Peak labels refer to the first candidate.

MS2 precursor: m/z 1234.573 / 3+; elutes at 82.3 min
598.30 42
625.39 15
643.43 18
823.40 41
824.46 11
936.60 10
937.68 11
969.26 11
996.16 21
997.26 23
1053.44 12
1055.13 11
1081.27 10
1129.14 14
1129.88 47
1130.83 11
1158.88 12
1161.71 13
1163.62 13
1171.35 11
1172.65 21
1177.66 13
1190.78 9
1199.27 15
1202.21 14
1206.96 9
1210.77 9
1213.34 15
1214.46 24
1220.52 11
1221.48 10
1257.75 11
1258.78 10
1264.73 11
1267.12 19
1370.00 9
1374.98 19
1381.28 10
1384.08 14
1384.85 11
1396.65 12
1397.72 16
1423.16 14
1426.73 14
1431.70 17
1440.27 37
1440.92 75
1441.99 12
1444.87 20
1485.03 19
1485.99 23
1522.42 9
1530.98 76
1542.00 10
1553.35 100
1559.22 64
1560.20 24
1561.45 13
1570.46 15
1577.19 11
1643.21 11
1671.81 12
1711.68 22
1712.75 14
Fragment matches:
y5: 598.30
y7 +PQ: 823.40
y8 +L: 936.60
y18++: 996.16
y20++ +P(+15.99)G: 1081.27
y21++ +P: 1129.88
y23++ +P(+15.99)G: 1214.46
y27++: 1396.65
y31++: 1559.22
y33++ +PA: 1643.21
b8: 643.43
b14: 1177.66
b20: 1711.68
b23++ +PPS: 997.26
b30++: 1384.08
b31++ +L: 1440.27
b28-H2O++: 1257.75
y7 isotope: 824.46
b20 isotope: 1712.75
Leading candidate: TGDSGPAGP(+15.99)PGPP(+15.99)GPP(+15.99)GPP(+15.99)GPPSGGYDFSFLPQPPQEK (prob. 0.15); else TGDSGPAGPP(+15.99)GPPGP(+15.99)P(+15.99)GPP(+15.99)GPPSGGYDFSFLPQPPQEK (prob. 0.15)
The fragments leave the site open.

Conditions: Organism: Mus musculus. Sample conditions: strain: C57BL/6J; material: soleus muscle; treatment: hypergravity. The peptides come from proteins digested with trypsin. Acquired on LTQ Orbitrap Elite. Fragments were measured at unit resolution, so match them within 0.5 m/z.